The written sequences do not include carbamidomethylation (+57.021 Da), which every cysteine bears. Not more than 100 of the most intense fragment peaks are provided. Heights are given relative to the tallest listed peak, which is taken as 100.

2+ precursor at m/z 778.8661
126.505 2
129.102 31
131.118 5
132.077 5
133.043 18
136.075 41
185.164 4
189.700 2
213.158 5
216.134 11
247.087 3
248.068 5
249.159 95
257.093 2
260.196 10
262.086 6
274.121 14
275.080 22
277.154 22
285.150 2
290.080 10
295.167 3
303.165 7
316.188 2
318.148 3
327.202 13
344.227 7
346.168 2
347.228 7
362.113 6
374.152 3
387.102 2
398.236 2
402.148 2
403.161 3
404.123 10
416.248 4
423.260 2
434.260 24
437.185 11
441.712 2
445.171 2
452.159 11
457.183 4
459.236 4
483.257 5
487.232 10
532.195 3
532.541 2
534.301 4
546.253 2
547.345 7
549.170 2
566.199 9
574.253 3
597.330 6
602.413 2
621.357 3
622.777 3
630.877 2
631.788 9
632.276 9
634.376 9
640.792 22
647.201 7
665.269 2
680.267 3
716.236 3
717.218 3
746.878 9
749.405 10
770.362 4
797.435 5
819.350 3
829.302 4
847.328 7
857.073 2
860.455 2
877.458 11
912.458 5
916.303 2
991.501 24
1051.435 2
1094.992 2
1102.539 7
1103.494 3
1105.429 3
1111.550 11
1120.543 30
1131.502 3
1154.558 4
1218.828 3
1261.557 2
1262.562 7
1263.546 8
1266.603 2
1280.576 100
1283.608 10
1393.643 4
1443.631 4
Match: YICENQDSISSKL
Probability correct: 99%
PTMs: only the fixed ones; Calculated monoisotopic mass: 1555.7188 Da; Precursor error: -0.8 ppm; Share of listed intensity explained: 62%; Backbone bonds with an ion: 10 of 12; Residues whose order the peaks leave open: Y1-I2, K12-L13
Annotation:
y2: 260.196
y3: 347.228
y4: 434.260
y5: 547.345
y6: 634.376
y7: 749.405
y8: 877.458
y9: 991.501
y10: 1120.543
y11: 1280.576
y11++: 640.792
b2: 277.154
b3: 437.185
b5: 680.267
y4-H2O: 416.248
y10-H2O: 1102.539
y11-H2O: 1262.562
y11-NH3: 1263.546
y11-H2O++: 631.788
y11-NH3++: 632.276
a2: 249.159
internal-SK: 216.134
internal-CE-CO: 262.086
internal-IC: 274.121
internal-CE: 290.080
internal-SSK: 303.165
internal-ICE: 403.161
internal-CEN: 404.123
Imm-C(cam): 133.043
Imm-Y: 136.075

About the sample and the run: Species: Homo sapiens. Acquired with HCD fragmentation.